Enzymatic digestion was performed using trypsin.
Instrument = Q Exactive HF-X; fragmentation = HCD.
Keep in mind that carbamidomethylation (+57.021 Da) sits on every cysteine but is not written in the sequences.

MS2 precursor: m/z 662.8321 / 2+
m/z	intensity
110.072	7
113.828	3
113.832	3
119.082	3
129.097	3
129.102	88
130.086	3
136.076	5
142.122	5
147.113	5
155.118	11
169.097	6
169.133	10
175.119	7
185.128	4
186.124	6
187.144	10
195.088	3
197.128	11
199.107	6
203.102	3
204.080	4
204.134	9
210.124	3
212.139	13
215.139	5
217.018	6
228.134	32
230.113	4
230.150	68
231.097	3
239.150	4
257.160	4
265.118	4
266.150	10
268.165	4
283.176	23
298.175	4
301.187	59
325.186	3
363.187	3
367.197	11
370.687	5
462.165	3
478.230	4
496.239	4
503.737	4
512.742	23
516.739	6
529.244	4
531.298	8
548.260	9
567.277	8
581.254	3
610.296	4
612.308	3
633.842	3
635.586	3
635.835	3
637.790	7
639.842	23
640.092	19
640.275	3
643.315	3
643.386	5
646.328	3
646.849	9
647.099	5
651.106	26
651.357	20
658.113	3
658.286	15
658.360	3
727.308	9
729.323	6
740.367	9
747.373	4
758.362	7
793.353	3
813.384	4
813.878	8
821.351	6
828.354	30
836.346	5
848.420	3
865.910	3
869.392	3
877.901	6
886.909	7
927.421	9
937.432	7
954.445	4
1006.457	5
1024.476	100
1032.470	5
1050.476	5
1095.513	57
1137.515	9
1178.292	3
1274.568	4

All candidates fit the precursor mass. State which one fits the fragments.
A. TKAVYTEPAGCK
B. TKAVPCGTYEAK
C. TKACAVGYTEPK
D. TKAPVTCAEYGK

Selected: D, TKAPVTCAEYGK. A count of matched b and y ions gives 8 for A, 9 for B, 8 for C and 15 for D.

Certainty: 0.99
Fragment ions: 147.11 [y1] | 204.13 [y2] | 367.20 [y3] | 496.24 [y4] | 567.28 [y5] | 727.31 [y6] | 828.35 [y7] | 927.42 [y8] | 1024.48 [y9] | 512.74 [y9^2] | 1095.51 [y10] | 548.26 [y10^2] | 612.31 [y11^2] | 230.15 [b2] | 301.19 [b3] | 129.10 [y1-H2O] | 130.09 [y1-NH3] | 186.12 [y2-H2O] | 478.23 [y4-H2O] | 1006.46 [y9-H2O] | 503.74 [y9-H2O^2] | 212.14 [b2-H2O] | 283.18 [b3-H2O] | 370.69 [b7-H2O^2] | 169.10 [int. AP] | 169.13 [int. PV-CO] | 197.13 [int. PV] | 268.17 [int. APV] | 298.18 [int. PVT] | 462.17 [int. TCAE] | 529.24 [int. PVTCA] | 658.29 [int. PVTCAE] | 136.08 [imm. Y]